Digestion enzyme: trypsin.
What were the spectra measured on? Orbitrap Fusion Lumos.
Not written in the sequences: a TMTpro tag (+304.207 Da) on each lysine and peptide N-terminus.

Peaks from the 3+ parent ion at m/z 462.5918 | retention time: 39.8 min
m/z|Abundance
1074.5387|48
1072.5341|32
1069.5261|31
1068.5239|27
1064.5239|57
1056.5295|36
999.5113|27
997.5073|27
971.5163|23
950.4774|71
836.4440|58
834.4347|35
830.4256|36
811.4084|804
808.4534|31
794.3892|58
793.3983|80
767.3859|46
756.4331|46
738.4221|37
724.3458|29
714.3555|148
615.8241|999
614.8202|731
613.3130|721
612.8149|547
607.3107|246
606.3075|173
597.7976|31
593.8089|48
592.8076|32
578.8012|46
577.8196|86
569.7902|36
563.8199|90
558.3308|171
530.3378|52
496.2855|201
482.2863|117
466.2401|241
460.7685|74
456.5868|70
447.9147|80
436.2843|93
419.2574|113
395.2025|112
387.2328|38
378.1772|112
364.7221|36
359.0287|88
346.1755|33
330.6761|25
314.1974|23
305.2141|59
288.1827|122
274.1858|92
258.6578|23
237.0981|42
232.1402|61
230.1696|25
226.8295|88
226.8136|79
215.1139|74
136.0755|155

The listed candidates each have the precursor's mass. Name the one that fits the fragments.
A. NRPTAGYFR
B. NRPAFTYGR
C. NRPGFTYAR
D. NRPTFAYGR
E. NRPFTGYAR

Answer: D

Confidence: firm
Fragment matches: 136.0755 (Y immonium); 215.1139 (y2-NH3); 232.1402 (y2); 288.1827 (b2(2+)); 305.2141 (cleaved tag); 346.1755 (int PTF); 378.1772 (y3-NH3); 387.2328 (b4(2+)); 395.2025 (y3); 419.2574 (b1); 456.5868 (precursor-H2O(3+)); 460.7685 (b5(2+)); 466.2401 (y4); 496.2855 (b6(2+)); 558.3308 (b2-NH3); 577.8196 (b7(2+)); 613.3130 (y5); 714.3555 (y6); 756.4331 (b4-NH3); 793.3983 (y7-H2O); 794.3892 (y7-NH3); 811.4084 (y7); 950.4774 (y8-NH3)